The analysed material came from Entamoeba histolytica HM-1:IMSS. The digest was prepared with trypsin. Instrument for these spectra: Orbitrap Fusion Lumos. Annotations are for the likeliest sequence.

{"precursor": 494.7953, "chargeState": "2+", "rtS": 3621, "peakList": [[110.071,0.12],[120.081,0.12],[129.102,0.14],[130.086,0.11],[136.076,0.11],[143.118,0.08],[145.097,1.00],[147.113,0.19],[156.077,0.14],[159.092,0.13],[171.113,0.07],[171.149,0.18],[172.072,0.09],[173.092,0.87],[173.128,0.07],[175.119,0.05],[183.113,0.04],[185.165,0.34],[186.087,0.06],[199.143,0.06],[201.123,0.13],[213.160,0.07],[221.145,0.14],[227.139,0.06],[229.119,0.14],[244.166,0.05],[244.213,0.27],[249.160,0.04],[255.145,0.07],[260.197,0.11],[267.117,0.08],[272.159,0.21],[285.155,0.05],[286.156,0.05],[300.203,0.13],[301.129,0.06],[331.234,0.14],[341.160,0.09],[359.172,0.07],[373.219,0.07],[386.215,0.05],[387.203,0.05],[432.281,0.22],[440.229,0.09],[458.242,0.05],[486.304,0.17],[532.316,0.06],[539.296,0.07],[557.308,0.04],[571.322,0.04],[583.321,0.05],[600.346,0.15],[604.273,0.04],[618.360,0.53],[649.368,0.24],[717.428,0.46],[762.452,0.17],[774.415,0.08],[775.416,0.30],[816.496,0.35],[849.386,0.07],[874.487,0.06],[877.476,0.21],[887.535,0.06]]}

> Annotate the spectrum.
147.113: y1+ +K
260.197: y2+ +L
331.234: y3+ +A
432.281: y4+ +T
618.360: y5+ +W
717.428: y6+ +V
816.496: y7+ +V
887.535: y8+ +A
173.092: b2+ +TA
272.159: b3+ +V
557.308: b5+ +VW
129.102: y1-H2O+
130.086: y1-NH3+
600.346: y5-H2O+
539.296: b5-H2O+
145.097: a2+
244.166: a3+
143.118: AV-CO internal
171.113: AV internal
171.149: VV-CO internal
199.143: VV internal
286.156: VW internal
341.160: WTA-H2O internal
359.172: WTA internal
387.203: VWT internal
458.242: VWTA internal
159.092: imm. W

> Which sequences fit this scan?
TAVVWTALK, probability 0.99
Further peaks fit a co-eluting peptide: IDLYLTPR, charge 2, m/z 495.79; its peaks: y1+ 175.119, b2+ 229.119, y3+ 373.219, y4+ 486.304, y5+ 649.368, y6+ 762.452, y7+ 877.476